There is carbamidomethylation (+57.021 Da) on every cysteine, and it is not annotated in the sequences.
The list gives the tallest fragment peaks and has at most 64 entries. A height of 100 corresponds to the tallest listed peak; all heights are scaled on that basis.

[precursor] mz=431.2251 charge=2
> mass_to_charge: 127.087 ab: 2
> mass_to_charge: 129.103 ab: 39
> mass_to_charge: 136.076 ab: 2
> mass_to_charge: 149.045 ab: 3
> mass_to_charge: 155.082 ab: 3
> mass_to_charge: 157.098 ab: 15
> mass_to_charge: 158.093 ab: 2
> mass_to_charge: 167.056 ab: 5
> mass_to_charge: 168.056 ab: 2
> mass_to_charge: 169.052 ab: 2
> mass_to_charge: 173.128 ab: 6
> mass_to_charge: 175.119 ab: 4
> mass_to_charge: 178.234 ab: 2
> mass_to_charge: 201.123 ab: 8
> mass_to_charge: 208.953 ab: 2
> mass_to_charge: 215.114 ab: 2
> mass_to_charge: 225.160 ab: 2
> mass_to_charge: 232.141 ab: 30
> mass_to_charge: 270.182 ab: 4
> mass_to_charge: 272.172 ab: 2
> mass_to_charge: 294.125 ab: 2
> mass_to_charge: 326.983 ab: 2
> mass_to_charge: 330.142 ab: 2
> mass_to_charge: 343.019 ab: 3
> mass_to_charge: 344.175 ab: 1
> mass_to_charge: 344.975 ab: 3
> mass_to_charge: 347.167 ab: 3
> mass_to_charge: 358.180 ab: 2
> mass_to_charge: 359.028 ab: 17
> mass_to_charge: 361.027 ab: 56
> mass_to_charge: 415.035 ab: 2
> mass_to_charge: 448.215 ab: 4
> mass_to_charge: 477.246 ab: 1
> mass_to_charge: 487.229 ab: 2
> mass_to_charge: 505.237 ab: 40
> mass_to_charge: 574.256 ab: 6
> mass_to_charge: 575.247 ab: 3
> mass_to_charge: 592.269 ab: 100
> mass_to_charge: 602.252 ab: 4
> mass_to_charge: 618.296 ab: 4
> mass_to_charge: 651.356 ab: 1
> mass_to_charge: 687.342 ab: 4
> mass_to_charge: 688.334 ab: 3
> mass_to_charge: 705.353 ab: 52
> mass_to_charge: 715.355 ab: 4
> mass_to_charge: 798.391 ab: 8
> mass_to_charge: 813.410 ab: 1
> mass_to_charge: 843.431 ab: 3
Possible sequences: {"GVLSGTDGR": "almost certain"}
Calculated monoisotopic mass: 860.4352 Da | Precursor mass error: +0.5 ppm | Bonds covered: 7 of 8 | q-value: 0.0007 | From protein: Protein 4.1 homolog isoform X1 (LOC113494423, A0A7E5VJS5) | Precursor neutral mass: 860.436 Da | Residues the ladder does not order: G1-V2
Labelled peaks:
y1 175.119
y2 232.141
y3 347.167
y4 448.215
y5 505.237
y6 592.269
y7 705.353
b2 157.098
b3 270.182
y1-17 158.093
y2-17 215.114
y3-17 330.142
y5-18 487.229
y6-18 574.256
y6-17 575.247
y7-18^2 344.175
a2 129.103
internal LS-28 173.128
internal LS 201.123

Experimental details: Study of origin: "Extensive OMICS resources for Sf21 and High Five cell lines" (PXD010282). Species in the dataset: Spodoptera frugiperda and Trichoplusia ni. Recorded for this sample: strain: High Five; material: cells; extract: tryptic peptides, high pH reversed-phase prefractionated; method: MaxQuant Andromeda peak list, HCD FTMS. The protein sample was treated with trypsin for digestion. Multiply charged fragments may be listed at their singly charged m/z, since the data were charge-deconvoluted.